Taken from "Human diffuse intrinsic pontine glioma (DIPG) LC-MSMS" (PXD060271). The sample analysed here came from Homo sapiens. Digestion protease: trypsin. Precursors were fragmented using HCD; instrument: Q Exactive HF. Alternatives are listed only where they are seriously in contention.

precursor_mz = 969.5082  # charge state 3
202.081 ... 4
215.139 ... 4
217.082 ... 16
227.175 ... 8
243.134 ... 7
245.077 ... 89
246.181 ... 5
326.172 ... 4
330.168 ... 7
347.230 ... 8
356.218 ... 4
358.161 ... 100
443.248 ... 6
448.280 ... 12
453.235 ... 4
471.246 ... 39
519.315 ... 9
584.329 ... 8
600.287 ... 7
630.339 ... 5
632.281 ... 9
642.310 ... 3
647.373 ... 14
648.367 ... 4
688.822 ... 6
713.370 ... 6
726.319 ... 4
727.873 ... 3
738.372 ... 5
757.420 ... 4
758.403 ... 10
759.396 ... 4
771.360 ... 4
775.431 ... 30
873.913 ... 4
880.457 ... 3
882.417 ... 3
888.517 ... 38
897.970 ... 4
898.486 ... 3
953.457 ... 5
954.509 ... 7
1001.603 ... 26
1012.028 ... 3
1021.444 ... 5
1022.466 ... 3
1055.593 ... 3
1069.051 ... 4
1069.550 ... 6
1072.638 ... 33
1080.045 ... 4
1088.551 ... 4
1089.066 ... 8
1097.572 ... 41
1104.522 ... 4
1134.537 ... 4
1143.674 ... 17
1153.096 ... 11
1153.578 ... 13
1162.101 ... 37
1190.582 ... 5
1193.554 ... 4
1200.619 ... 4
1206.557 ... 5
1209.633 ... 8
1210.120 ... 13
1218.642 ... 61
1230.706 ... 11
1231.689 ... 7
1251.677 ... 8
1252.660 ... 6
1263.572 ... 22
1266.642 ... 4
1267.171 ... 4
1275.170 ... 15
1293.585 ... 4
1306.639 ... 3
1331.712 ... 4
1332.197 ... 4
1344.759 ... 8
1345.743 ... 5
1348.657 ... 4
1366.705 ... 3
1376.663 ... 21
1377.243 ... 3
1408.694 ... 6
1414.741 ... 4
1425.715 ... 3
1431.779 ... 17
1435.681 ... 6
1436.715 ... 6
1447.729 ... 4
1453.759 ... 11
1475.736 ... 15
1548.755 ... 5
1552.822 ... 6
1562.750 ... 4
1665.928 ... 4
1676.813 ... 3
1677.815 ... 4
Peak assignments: [(246.181, "y2+"), (347.230, "y3+"), (448.280, "y4+"), (519.315, "y5+"), (647.373, "y6+"), (775.431, "y7+"), (888.517, "y8+"), (1001.603, "y9+"), (1072.638, "y10+"), (1143.674, "y11+"), (1230.706, "y12+"), (1344.759, "y13+"), (1431.779, "y14+"), (897.970, "y17++"), (954.509, "y18++"), (1012.028, "y19++"), (1069.051, "y20++"), (1097.572, "y21++"), (1162.101, "y22++"), (1218.642, "y23++"), (1275.170, "y24++"), (1331.712, "y25++"), (245.077, "b2+"), (358.161, "b3+"), (471.246, "b4+"), (584.329, "b5+"), (713.370, "b6+"), (1263.572, "b11+"), (1376.663, "b12+"), (1475.736, "b13+"), (1562.750, "b14+"), (1676.813, "b15+"), (630.339, "y6-NH3+"), (757.420, "y7-H2O+"), (758.403, "y7-NH3+"), (1055.593, "y10-NH3+"), (1414.741, "y14-NH3+"), (1088.551, "y21-H2O++"), (1089.066, "y21-NH3++"), (1153.096, "y22-H2O++"), (1153.578, "y22-NH3++"), (1209.633, "y23-H2O++"), (1210.120, "y23-NH3++"), (1266.642, "y24-NH3++"), (453.235, "b4-H2O+"), (217.082, "a2+"), (330.168, "a3+"), (443.248, "a4+"), (1348.657, "a12+"), (1447.729, "a13+"), (1453.759, "p++"), (202.081, "internal-SN"), (215.139, "internal-EL-CO"), (227.175, "internal-LI"), (243.134, "internal-EL"), (356.218, "internal-ELI"), (1069.550, "y20++ M+1"), (1677.815, "b15+ M+1")]
Sequence: DELILEGNDIELVSNSAALIQQATTVK and a sodium ion in place of a proton (+21.982 Da), position not fixed by the fragments (high)
From protein: Large ribosomal subunit protein uL6 (RPL9, P32969) | Protein positions: 142-168